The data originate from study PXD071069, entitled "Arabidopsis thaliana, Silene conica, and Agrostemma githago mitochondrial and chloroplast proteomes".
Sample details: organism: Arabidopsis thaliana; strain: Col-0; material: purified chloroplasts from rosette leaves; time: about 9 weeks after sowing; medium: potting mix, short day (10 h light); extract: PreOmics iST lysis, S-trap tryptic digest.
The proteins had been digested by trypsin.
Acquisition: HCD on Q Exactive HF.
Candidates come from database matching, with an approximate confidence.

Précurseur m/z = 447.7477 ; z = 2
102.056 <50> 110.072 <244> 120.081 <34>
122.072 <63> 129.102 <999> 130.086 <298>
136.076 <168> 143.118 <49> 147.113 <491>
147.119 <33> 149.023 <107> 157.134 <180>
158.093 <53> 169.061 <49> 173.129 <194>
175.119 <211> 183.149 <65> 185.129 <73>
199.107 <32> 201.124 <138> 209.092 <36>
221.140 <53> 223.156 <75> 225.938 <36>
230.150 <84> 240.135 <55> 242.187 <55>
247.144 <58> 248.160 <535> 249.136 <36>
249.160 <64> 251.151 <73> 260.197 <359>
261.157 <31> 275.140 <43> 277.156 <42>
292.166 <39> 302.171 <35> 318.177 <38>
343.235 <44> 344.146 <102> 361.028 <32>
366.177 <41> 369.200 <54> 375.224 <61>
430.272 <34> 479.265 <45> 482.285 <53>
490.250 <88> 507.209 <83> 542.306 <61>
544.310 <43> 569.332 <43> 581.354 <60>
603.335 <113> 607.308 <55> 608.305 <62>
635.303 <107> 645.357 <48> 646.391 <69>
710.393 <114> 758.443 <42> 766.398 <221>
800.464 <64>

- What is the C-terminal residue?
  Lysine, symbol K.

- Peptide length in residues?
  7 residues long.

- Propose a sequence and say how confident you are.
  KYIDDLK
Estimated probability: 0.90

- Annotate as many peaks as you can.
  147.113 y1 +K
260.197 y2 +L
375.224 y3 +D
490.250 y4 +D
603.335 y5 +I
302.171 y5^2
766.398 y6 +Y
292.166 b2 +KY
635.303 b5 +IDD
129.102 y1-18
130.086 y1-17
242.187 y2-18
275.140 b2-17
607.308 a5
344.146 int. IDD
507.209 int. YIDD
136.076 imm Y
Probably co-isolated: ALEVIHGR, 2+, precursor 447.76. Ions: y1 175.119, b2 185.129, y3 369.200, y4 482.285, y5 581.354, y6 710.393